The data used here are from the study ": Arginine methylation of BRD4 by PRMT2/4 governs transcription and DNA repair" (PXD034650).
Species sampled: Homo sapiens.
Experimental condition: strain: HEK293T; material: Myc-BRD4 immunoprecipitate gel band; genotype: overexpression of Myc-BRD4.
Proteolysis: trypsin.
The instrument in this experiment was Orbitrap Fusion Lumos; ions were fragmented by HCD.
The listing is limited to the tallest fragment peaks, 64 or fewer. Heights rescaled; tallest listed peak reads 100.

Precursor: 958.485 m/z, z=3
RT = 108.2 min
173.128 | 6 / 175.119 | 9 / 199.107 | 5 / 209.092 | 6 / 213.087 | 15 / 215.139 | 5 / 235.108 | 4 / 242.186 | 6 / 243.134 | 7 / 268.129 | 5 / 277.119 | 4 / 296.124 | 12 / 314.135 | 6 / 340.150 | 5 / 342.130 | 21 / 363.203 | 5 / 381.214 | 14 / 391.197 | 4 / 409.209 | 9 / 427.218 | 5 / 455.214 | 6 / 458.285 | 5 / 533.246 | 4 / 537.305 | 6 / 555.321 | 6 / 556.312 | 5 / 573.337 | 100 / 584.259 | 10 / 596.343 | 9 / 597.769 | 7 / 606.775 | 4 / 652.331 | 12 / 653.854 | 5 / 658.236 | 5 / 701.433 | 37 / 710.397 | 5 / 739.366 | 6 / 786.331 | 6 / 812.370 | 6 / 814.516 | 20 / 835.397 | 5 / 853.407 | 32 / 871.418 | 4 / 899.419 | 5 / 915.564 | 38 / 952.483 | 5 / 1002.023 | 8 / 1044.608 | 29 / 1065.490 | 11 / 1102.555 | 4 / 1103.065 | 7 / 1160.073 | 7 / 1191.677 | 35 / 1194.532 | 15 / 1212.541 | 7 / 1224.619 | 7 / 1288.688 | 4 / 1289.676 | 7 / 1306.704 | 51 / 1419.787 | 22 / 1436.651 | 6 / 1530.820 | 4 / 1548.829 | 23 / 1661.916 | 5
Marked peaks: 175.119 y1, 573.337 y5, 701.433 y6, 814.516 y7, 915.564 y8, 458.285 y8++, 1044.608 y9, 1191.677 y10, 596.343 y10++, 1306.704 y11, 653.854 y11++, 1419.787 y12, 710.397 y12++, 1548.829 y13, 1661.916 y14, 1002.023 y17++, 1102.555 y19++, 1160.073 y20++, 314.135 b3, 427.218 b4, 555.321 b5, 871.418 b8, 1212.541 b11, 606.775 b11++, 556.312 y5-NH3, 1288.688 y11-H2O, 1289.676 y11-NH3, 1530.820 y13-H2O, 209.092 b2-H2O, 296.124 b3-H2O, 409.209 b4-H2O, 537.305 b5-H2O, 652.331 b6-H2O, 739.366 b7-H2O, 853.407 b8-H2O, 1065.490 b10-H2O, 533.246 b10-H2O++, 1194.532 b11-H2O, 597.769 b11-H2O++, 1436.651 b13-H2O, 199.107 a2, 952.483 parent-H2O+++, 213.087 PD internal, 215.139 TL internal, 242.186 LK internal, 243.134 EI internal, 277.119 FE internal, 342.130 PDE internal, 455.214 PDEI internal, 584.259 PDEIE internal, 1103.065 y19++ isotope
Proposed sequence: EPSLKN[Deamidated]SNPDEIEIDFETLKPSTLR, 0.80; or EPSLKNSN[Deamidated]PDEIEIDFETLKPSTLR, 0.20
The peaks do not settle the modification site.
Organism: Homo sapiens
Observed mass: 2872.433 Da